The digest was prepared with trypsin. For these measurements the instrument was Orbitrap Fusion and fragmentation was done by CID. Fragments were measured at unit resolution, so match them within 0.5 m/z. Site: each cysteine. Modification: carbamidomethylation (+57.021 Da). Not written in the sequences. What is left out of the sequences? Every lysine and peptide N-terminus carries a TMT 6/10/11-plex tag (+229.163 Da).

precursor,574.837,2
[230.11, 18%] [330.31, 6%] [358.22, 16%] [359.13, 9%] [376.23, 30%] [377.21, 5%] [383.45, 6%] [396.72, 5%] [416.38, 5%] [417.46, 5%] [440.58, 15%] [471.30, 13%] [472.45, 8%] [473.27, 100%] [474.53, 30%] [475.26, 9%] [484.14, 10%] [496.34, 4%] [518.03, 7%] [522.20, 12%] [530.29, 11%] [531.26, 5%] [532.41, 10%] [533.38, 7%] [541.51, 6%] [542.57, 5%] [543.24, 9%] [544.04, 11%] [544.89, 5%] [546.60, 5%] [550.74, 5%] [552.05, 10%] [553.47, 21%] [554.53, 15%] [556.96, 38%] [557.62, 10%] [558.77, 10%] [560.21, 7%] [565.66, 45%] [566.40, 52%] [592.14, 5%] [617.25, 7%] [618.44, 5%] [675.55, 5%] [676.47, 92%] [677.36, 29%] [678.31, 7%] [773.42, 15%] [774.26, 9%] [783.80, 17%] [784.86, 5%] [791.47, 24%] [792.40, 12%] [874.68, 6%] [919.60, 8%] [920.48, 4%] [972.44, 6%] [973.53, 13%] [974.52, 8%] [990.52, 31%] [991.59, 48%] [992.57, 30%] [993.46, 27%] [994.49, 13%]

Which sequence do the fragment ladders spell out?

With a charge of 2+, the precursor at m/z 574.837 amounts to 1147.659 Da as a neutral molecule.

We read the y series from the C-terminus, starting from water plus a proton (19.018):
y1 376.23: +357.21 = K(+229.16)
y2 475.26: +99.03 = V
y3 532.41: +57.15 = G
y5 676.47: +144.06 = perhaps G + S (order unknown)
y6 791.47: +115.00 = D
Delta mass, final y ion to intact peptide (MH+): 357.20 = Q with the terminal +229.16

b series, reading in from the N-terminus, initial value a proton (1.007):
b1 358.22: +357.21 = Q with the terminal +229.16
b2 473.27: +115.05 = D
b3 530.29: +57.02 = G
b4 617.25: +86.96 = S
b? 773.42: +156.17 = perhaps R, or G + V (order unknown)
The whole peptide (MH+ - H2O) lies 357.24 above the last b ion, matching K(+229.16)

Assigned peptide QDGSGVK, theoretical mass 1147.660 Da.

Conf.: 0.99
Fragment matches: 330.31 -> a1, 358.22 -> b1, 376.23 -> y1, 377.21 -> y1 isotope, 473.27 -> b2, 475.26 -> y2, 530.29 -> b3, 532.41 -> y3, 565.66 -> parent-H2O++, 617.25 -> b4, 676.47 -> y5, 677.36 -> y5 isotope, 773.42 -> b6, 774.26 -> b6 isotope, 791.47 -> y6, 792.40 -> y6 isotope